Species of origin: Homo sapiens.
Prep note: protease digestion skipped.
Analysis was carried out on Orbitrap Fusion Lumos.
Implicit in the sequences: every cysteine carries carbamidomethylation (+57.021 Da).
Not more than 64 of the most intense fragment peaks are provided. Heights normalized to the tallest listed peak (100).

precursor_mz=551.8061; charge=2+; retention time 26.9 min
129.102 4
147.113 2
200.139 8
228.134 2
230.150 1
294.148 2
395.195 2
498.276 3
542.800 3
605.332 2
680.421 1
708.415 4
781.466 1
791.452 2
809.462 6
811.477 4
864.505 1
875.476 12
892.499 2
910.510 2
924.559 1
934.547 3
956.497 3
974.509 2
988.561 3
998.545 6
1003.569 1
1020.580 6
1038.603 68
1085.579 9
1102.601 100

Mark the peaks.
1102.601 precursor, 875.476 y7, 200.139 a2, 809.462 b7, 811.477 y7-CH4SO, 129.102 y1-H2O, 708.415 b6, 956.497 b8, 988.561 y8, 542.800 precursor-H2O++, 498.276 b4, 892.499 b8-CH4SO, 791.452 b7-H2O, 228.134 b2, 294.148 y2, 147.113 y1, 605.332 y5, 395.195 y3, 924.559 y8-CH4SO, 680.421 a6, 781.466 a7, 230.150 y2-CH4SO

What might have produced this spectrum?
1. NINRPLTM(ox)K [99%]

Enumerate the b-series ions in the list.
b2, b4, b6, b7 and b8.